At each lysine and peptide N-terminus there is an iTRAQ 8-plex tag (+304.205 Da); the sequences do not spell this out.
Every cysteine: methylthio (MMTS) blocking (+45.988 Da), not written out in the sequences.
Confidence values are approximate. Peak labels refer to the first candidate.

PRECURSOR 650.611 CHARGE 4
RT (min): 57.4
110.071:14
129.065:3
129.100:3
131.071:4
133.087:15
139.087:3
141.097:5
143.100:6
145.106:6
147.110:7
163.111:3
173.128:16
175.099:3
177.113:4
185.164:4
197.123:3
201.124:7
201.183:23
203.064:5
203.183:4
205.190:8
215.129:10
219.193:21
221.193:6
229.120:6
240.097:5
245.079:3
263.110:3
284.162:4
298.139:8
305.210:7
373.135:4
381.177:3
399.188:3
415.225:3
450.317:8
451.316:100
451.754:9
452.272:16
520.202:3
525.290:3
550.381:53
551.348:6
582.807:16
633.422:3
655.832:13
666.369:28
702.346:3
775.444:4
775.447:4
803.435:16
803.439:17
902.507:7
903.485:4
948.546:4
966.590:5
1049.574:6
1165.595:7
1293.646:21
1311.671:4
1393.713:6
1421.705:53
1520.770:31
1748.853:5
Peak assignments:
110.07,imm H
173.13,internal SL-CO
201.12,internal SL
203.06,internal DS
229.12,internal ID
245.08,internal DE
305.21,intact tag
373.14,internal DEQ
451.32,y1
451.75,b5++
520.20,internal FDEQ
525.29,b6++
550.38,y2
551.35,b2
582.81,b7++
633.42,y3-H2O
666.37,b3
702.35,b9-H2O++
775.44,a4
803.44,b4
902.51,b5
966.59,y6
1049.57,b6
1293.65,b8
1393.71,a9
1421.71,b9
1520.77,b10
1748.85,b12
Matches:
* FVDHVFDEQVIDSLTVK (high, 99%)
Modifications: only the fixed ones | Formula: C105[13C]14H187N27[15N]2O35 | Theoretical neutral mass: 2598.4155 Da | Matched intensity: 64% | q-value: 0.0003 | From protein: Dolichyl-diphosphooligosaccharide--protein glycosyltransferase subunit 1 (RPN1, P04843) | Position in protein: 355-371 | Observed mass: 2598.415 Da

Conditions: The sample analysed here came from Homo sapiens. The sample: strain: Calu-3; material: cells. The digestion used trypsin. Measured on TripleTOF 5600.